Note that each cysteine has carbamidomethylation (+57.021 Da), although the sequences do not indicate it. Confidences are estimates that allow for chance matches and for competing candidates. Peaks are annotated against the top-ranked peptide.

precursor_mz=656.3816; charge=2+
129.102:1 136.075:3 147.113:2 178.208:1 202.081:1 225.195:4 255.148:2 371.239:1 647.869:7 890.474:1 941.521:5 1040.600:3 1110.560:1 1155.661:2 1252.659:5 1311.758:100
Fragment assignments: 371.239 -> y3; 1155.661 -> y10; 941.521 -> b8; 1040.600 -> b9; 255.148 -> y2-NH3; 647.869 -> p-NH3++; 1311.758 -> p
First choice: RLVNMVVEVPR - 0.90
Modified residues: none
Elemental formula: C57H102N18O15S
Calculated monoisotopic mass: 1310.7493 Da
Precursor error: -0.5 ppm
Observed mass: 1310.749 Da

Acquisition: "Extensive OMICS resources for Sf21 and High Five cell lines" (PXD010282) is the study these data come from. The study's record names Spodoptera frugiperda and Trichoplusia ni. Digest: trypsin. Fragment peaks have been charge-reduced to 1+ wherever their charge could be determined.